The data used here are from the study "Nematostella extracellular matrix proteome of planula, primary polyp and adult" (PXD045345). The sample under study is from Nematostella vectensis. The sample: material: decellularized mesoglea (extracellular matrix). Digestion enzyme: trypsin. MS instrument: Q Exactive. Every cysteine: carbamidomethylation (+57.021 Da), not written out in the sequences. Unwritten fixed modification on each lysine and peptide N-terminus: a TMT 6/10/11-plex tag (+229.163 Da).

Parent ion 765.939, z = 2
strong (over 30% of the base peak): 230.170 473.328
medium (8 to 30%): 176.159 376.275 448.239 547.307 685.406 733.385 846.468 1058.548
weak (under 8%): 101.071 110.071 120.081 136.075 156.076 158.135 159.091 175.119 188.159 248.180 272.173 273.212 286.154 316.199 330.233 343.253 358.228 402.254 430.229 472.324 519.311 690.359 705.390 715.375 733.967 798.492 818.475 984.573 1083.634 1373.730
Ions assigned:
- y1 +K, 376.275
- y2 +P, 473.328
- y4 +PD, 685.406
- y5 +I, 798.492
- y6 +W, 984.573
- y7 +V, 1083.634
- b1 +W[Dioxidation], 448.239
- b2 +V, 547.307
- b3 +W, 733.385
- b4 +I, 846.468
- b6 +PD, 1058.548
- b3-H2O, 715.375
- a2, 519.311
- a3, 705.390
- a4, 818.475
- int(VW), 286.154
- imm. W, 159.091
- tag ion, 230.170
Possible identities:
1) W[Dioxidation]VWIPDPK	90%
Modified residues: dioxidation on W1; Calculated monoisotopic mass: 1529.8648 Da; Matched intensity: 79%; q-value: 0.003; Precursor neutral mass: 1529.863 Da